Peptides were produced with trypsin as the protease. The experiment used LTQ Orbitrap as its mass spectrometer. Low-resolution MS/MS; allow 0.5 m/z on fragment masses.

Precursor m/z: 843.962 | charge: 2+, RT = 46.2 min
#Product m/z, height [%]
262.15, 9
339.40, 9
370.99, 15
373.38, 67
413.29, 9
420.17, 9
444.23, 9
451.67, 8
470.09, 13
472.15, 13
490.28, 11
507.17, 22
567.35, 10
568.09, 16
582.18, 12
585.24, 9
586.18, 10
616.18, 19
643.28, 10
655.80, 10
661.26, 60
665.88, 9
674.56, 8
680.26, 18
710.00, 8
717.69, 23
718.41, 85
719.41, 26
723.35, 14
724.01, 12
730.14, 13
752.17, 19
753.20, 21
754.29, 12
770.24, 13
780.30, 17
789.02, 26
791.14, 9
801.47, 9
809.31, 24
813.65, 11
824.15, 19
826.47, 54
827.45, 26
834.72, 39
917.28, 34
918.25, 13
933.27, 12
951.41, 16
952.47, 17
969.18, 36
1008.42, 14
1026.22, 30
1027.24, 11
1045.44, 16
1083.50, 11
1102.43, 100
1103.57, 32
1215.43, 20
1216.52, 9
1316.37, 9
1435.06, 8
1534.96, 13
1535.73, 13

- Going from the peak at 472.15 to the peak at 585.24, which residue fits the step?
  The separation is 113.09, consistent with leucine or isoleucine (L/I) at residue mass 113.08.

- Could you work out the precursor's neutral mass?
  1685.909 Da, i.e. (m/z − 1.00728) × 2.

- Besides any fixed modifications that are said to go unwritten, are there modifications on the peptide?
  Yes, it is modified: a heavy SILAC label on K18.

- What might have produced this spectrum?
  LQETLGQAGAGPGPSVAK[Label:13C(6)] (near certain)

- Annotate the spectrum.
  b3+ = 370.99 | b4+ = 472.15 | y5+ = 507.17 | b5-NH3+ = 568.09 | b5+ = 585.24 | y7-H2O+ = 643.28 | y7+ = 661.26 | y8+ = 718.41 | y8+ 13C = 719.41 | y16++ = 723.35 | b7-H2O+ = 752.17 | b7-NH3+ = 753.20 | b7-NH3+ 13C = 754.29 | b7+ = 770.24 | b8-NH3+ = 824.15 | precursor-H2O++ = 834.72 | y11+ = 917.28 | y11+ 13C = 918.25 | b10-H2O+ = 951.41 | b10+ = 969.18 | b11-H2O+ = 1008.42 | b11+ = 1026.22 | b11+ 13C = 1027.24 | y12+ = 1045.44 | y13+ = 1102.43 | y13+ 13C = 1103.57 | y14+ = 1215.43 | y14+ 13C = 1216.52 | y15+ = 1316.37

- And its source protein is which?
  Tyrosine-protein phosphatase non-receptor type 23 (Ptpn23, Q6PB44), residues 473 to 490.

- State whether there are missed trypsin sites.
  There are none.

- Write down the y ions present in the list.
  y5, y7, y8, y11, y12, y13, y14, y15 and y16.